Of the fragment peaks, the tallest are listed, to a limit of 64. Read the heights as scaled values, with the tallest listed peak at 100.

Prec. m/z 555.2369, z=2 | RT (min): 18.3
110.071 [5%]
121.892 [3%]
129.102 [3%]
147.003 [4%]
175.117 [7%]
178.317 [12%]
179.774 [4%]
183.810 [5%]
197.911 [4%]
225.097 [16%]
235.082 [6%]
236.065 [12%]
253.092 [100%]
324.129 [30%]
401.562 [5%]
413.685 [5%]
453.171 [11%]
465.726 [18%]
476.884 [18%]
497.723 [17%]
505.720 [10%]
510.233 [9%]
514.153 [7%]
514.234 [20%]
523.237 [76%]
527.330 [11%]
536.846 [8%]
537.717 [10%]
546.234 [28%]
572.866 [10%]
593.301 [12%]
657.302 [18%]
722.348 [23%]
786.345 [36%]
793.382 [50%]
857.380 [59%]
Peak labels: y1+ +R (175.117) | y4+ +STM(+15.99) (510.233) | y5+ +F (657.302) | y6+ +E (786.345) | y7+ +A (857.380) | y8++ +H (497.723) | b2+ +DH (253.092) | b3+ +A (324.129) | b4+ +E (453.171) | y5-CH4SO+ (593.301) | y6-CH4SO+ (722.348) | y7-CH4SO+ (793.382) | y8-CH4SO++ (465.726) | b2-H2O+ (235.082) | a2+ (225.097) | precursor-CH4SO++ (523.237) | precursor-H2O++ (546.234) | H immonium (110.071)
Candidates, best first:
1. DHAEFSTM(+15.99)R (0.99)
PTMs: oxidation on M8
Precursor mass error: -1.4 ppm
Backbone bonds with an ion: 6 of 8
Observed mass: 1108.459 Da
Order not fixed by the main ion series: S6-M8

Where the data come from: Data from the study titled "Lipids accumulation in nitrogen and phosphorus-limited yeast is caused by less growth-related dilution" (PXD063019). The study covers Yarrowia lipolytica and Rhodotorula toruloides. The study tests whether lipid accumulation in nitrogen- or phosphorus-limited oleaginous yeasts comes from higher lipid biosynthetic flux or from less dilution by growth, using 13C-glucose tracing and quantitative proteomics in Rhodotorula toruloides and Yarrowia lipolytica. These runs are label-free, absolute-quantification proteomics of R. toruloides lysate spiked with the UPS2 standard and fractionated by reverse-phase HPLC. Conditions of this sample: strain: IFO0880; material: cells; method: label-free data-dependent acquisition, Orbitrap Fusion Lumos. Digestion enzyme: trypsin. Peptides were fragmented with HCD.